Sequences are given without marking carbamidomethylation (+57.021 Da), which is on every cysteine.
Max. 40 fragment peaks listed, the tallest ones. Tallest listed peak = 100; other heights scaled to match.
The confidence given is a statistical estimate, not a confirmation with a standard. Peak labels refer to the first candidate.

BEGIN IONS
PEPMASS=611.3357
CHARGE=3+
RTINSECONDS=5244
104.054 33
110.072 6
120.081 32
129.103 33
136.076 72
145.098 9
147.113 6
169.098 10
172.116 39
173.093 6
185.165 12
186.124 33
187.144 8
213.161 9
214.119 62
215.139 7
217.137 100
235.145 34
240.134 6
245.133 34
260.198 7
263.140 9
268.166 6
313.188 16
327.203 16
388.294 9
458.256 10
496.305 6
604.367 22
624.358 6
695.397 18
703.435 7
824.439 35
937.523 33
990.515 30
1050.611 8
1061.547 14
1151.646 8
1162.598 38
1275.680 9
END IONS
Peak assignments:
| m/z | ion |
|---|---|
| 217.137 | a(2) |
| 1162.598 | y(11) |
| 245.133 | b(2) |
| 104.054 | imm M |
| 129.103 | y(1)-H2O |
| 990.515 | y(9) |
| 604.367 | y(5) |
| 313.188 | int VNV |
| 327.203 | int LVN |
| 1061.547 | y(10) |
| 388.294 | y(3) |
| 1275.680 | y(12) |
| 703.435 | y(6) |
| 260.198 | y(2) |
| 147.113 | y(1) |
Top candidate: MLVNVLTAGDDVSEKLK (prob. 99%)
PTMs: none
Calculated monoisotopic mass: 1830.9761 Da
Explained intensity: 44%
Backbone bonds with an ion: 10 of 16
Observed mass: 1830.985 Da

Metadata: Sample conditions: organism: Treponema sp. T19; material: cell pellet. Protease used: trypsin. Which instrument? Q Exactive.